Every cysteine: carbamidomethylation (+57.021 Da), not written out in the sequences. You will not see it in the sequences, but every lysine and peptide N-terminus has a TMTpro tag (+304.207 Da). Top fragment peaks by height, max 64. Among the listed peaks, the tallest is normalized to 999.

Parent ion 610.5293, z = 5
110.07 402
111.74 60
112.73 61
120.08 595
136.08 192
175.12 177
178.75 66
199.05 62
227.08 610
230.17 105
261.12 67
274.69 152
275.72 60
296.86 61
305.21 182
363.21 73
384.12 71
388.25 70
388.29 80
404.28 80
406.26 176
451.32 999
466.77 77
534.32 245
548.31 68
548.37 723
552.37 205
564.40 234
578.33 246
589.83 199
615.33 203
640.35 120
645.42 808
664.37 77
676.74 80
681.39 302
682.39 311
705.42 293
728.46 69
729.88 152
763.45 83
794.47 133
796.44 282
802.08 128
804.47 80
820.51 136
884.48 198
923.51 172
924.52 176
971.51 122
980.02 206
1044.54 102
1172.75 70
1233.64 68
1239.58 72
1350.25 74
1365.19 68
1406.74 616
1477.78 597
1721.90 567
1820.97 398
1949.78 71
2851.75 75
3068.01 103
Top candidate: TQLDSLEHVMLAGATHRPAVELAER
Confidence: very likely
Modifications: only the fixed ones | Elemental formula: C125[13C]7H219N37[15N]2O41S | Matched intensity: 28% | Observed mass: 3047.610 Da | Residues the ladder does not order: L3-H8, G13-R17, P18-E24
Peak assignments:
110.07  immonium H
175.12  y1
305.21  cleaved tag
406.26  b1
534.32  b2
664.37  b9(2+)
729.88  b10(2+)
884.48  y8
1406.74  y13
1477.78  y14
1721.90  y16
1820.97  y17

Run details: The digesting enzyme was trypsin. The peptides were measured on Orbitrap Exploris 480. Note that fragments of known charge are reported as if singly charged.